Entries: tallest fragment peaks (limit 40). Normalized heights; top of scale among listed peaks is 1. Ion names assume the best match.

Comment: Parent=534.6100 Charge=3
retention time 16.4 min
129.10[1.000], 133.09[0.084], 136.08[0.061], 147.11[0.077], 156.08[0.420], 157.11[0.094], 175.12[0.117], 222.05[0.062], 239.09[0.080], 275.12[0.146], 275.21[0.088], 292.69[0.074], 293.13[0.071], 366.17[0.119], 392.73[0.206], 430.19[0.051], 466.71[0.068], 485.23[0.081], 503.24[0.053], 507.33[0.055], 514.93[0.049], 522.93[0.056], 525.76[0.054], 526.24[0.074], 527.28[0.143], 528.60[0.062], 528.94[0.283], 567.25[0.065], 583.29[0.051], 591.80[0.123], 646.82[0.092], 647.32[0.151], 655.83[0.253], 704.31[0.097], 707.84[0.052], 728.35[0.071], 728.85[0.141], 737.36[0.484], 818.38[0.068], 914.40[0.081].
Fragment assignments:
737.36	y12++
528.94	p-NH3+++
655.83	y11++
392.73	y6++
647.32	y11-NH3++
527.28	y9++
728.85	y12-NH3++
591.80	y10++
175.12	y1
157.11	y1-H2O
646.82	y11-H2O++
292.69	y4++
728.35	y12-H2O++
818.38	b7
528.60	p-H2O+++
136.08	immonium Y
583.29	y10-NH3++
Proposed sequence: KYQEGPDAERRPR
ID confidence: confident
Other candidates: n/a
Modified residues: none; Elemental formula: C67H108N24O22; Calculated monoisotopic mass: 1600.8070 Da; Precursor error: +0.7 ppm; Observed mass: 1600.808 Da

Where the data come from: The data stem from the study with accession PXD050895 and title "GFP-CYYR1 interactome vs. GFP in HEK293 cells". Sample species: Homo sapiens. The proteins had been digested by trypsin. Precursors were fragmented using HCD; instrument: Q Exactive HF-X.